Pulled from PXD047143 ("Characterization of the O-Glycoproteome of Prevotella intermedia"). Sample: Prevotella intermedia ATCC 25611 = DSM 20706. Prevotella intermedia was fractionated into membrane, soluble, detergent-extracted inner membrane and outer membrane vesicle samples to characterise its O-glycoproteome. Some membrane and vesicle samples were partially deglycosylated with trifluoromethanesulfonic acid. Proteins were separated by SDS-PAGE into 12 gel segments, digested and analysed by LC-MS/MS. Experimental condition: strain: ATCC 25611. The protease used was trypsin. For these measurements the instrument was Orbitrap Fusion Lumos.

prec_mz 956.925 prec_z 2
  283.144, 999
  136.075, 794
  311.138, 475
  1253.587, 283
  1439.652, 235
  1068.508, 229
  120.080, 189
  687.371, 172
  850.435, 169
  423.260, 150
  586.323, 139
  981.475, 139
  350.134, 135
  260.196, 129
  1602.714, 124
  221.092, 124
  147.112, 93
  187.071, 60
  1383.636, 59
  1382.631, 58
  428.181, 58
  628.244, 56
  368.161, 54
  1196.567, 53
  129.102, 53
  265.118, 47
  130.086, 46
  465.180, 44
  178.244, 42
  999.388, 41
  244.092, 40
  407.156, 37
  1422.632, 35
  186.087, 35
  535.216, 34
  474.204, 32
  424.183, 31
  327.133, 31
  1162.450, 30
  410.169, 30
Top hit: YFYGEGQSMYTYYLK
Probability correct: 99%
Chemical formula: C92H121N17O26S
Calculated mass: 1911.8389 Da
Cleavages seen: 13 of 14
Order taken from the database: Y1-F2
Fragment annotation:
120.080: immonium F
129.102: y(1)-H2O
130.086: y(1)-NH3
136.075: immonium Y
147.112: y(1)
186.087: int GQ
187.071: int GE
221.092: int YG
244.092: int GEG
260.196: y(2)
265.118: int YT
283.144: a(2)
311.138: b(2)
327.133: int YY
350.134: int YGE
368.161: int FYG
407.156: int YGEG
410.169: int YTY-H2O
423.260: y(3)
428.181: int YTY
474.204: b(3)
586.323: y(4)
687.371: y(5)
850.435: y(6)
981.475: y(7)
1068.508: y(8)
1196.567: y(9)
1253.587: y(10)
1382.631: y(11)
1383.636: y(11) isotope
1422.632: y(12)-NH3
1439.652: y(12)
1602.714: y(13)